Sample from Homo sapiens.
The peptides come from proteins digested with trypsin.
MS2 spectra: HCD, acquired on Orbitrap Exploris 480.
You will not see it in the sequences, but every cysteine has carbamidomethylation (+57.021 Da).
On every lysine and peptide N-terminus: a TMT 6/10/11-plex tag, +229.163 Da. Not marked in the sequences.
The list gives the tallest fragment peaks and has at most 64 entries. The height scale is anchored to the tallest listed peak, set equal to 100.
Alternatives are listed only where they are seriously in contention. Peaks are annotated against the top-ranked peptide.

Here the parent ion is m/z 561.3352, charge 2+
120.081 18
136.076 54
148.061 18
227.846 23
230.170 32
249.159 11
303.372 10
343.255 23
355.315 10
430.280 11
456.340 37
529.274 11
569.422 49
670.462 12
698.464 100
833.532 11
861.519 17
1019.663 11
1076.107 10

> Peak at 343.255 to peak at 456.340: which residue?
Peak-to-peak difference 113.085; matches leucine or isoleucine (L/I), residue mass 113.084.

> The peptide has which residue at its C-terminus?
It is glutamate (E).

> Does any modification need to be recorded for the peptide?
No, there is none to report.

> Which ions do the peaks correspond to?
148.061 y1+ +E | 343.255 b1+ +L | 456.340 b2+ +L | 569.422 b3+ +L | 698.464 b4+ +E | 861.519 b5+ +Y | 833.532 a5+ | 136.076 Imm-Y | 230.170 tag ion

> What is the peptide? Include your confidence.
LLLEYLE (99%)

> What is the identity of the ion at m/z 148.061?
m/z: 148.061 | Ion: y1+ | Description: the last residue (E), charge 1+

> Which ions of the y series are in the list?
y1.

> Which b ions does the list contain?
b1, b2, b3, b4 and b5.